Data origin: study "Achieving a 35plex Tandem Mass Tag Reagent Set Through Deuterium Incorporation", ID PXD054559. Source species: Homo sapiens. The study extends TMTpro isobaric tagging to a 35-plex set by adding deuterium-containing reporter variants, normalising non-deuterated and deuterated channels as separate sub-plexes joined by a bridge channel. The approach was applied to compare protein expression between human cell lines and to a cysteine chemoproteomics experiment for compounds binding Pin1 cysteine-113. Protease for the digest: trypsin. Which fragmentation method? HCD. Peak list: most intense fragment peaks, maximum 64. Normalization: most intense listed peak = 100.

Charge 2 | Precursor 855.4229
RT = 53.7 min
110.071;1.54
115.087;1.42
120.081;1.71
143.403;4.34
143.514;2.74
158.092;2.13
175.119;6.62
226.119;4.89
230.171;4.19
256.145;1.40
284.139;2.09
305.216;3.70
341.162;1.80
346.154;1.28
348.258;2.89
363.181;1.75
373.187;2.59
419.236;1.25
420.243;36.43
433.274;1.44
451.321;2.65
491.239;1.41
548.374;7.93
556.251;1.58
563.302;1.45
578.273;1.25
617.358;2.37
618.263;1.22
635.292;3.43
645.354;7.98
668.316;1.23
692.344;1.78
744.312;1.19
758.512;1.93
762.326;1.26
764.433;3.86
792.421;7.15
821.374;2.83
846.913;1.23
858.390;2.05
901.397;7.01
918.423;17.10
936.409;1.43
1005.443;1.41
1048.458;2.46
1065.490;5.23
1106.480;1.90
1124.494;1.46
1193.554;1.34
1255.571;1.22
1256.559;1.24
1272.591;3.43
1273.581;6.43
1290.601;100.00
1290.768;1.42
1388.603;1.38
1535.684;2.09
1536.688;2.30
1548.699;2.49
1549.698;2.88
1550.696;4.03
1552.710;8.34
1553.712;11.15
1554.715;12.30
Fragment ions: y1 at 175.12, y3 at 363.18, y4 at 491.24, y5 at 578.27, y6 at 635.29, y7 at 821.37, y8 at 918.42, y9 at 1065.49, y10 at 1193.55, y11 at 1290.60, b1 at 420.24, b3 at 645.35, b4 at 792.42, y1-NH3 at 158.09, y3-NH3 at 346.15, y6-NH3 at 618.26, y8-NH3 at 901.40, y9-NH3 at 1048.46, y11-H2O at 1272.59, y11-NH3 at 1273.58, a3 at 617.36, precursor-NH3 2+ at 846.91, int PQ at 226.12, int PW-CO at 256.15, int PW at 284.14, int PWG at 341.16, int PQF at 373.19, int PWGSQ at 556.25, immonium F at 120.08, tag ion at 305.22
Sequence: [+304.2071]-DPQFPWGSQGMR
Chance of being right: 0.99
Runners-up: n/a
Modified residues: a TMTpro tag on the N-terminus; Formula: C70[13C]7H113N19[15N]2O21S; Theoretical neutral mass: 1708.8316 Da; Intensity explained: 70%; Cleavages seen: 10 of 11; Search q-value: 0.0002; From protein: Isoform 3 of Kinesin-like protein KIF1B (KIF1B, O60333-3); Species: Homo sapiens; Measured neutral mass: 1708.831 Da; Residues the ladder does not order: G10-M11